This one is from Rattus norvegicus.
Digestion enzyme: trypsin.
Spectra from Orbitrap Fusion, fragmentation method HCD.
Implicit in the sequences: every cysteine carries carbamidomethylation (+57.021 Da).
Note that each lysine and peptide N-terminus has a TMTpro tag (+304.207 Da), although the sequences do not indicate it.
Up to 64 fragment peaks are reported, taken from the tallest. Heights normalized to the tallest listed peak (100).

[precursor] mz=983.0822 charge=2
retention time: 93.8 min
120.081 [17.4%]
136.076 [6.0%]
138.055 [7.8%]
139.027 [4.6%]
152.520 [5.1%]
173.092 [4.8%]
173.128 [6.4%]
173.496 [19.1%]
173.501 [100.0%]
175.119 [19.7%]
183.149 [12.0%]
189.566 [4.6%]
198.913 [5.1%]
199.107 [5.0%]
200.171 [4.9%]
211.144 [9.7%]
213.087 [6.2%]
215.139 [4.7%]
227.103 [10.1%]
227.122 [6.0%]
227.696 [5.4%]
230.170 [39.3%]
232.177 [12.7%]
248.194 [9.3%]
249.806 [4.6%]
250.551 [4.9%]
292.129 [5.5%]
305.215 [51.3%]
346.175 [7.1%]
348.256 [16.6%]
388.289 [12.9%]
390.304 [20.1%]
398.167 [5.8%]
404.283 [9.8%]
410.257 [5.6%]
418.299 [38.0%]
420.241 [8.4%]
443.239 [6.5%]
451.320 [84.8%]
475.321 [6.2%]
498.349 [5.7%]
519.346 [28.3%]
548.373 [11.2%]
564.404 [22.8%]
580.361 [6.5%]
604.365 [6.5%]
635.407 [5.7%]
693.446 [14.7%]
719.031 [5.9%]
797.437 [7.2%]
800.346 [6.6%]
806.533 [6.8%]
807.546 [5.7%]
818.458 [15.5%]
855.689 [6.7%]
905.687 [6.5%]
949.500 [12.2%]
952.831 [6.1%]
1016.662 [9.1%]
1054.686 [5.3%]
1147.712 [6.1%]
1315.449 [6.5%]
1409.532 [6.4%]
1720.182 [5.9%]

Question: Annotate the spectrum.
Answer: 451.320 is y1 +K, 564.404 is y2 +L, 693.446 is y3 +E, 806.533 is y4 +L, 1016.662 is y6 +PL, 1147.712 is y7 +M, 418.299 is b1 +L, 519.346 is b2 +T, 818.458 is b5 +PSD, 949.500 is b6 +M, 390.304 is a1, 305.215 is tag ion

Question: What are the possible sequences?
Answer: LTPSDMPLLELK (very high, 99%)

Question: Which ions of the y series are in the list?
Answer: y1, y2, y3, y4, y6 and y7.

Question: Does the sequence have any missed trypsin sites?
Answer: No site was missed.

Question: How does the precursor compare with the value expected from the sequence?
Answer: m/z (calc) = 983.0829; error = -0.8 ppm.